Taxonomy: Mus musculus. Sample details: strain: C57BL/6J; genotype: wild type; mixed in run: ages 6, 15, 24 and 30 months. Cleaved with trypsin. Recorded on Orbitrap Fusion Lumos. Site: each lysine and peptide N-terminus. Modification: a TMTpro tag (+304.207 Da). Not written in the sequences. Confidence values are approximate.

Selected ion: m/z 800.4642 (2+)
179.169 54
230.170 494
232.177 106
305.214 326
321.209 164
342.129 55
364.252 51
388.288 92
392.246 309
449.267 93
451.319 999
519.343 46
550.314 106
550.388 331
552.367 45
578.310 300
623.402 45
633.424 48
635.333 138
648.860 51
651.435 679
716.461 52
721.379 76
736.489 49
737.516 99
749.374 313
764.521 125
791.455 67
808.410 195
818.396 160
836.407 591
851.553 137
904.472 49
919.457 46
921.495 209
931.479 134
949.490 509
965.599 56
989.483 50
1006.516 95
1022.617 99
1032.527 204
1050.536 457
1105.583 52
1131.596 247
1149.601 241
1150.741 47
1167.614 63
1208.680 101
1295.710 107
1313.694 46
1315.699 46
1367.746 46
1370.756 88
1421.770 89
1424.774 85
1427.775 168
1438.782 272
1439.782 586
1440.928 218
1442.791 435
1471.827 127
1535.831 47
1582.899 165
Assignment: SGEGNSITVK
Probability correct: 99%
PTMs: only the fixed ones
Precursor error: +0.9 ppm
Cleavages seen: 9 of 9
Protein: Multidrug resistance-associated protein 1 (Abcc1, O35379)
Taxon: Mus musculus
Stretches of unproven order: none
Matched peaks: {"305.214": "intact tag", "364.252": "a1", "392.246": "b1", "449.267": "b2", "451.319": "y1", "550.314": "a3", "550.388": "y2", "578.310": "b3", "633.424": "y3-H2O", "635.333": "b4", "651.435": "y3", "721.379": "a5", "749.374": "b5", "764.521": "y4", "791.455": "parent-H2O++", "808.410": "a6", "818.396": "b6-H2O", "836.407": "b6", "851.553": "y5", "921.495": "a7", "931.479": "b7-H2O", "949.490": "b7", "965.599": "y6", "1022.617": "y7", "1032.527": "b8-H2O", "1050.536": "b8", "1131.596": "b9-H2O", "1149.601": "b9", "1208.680": "y9"}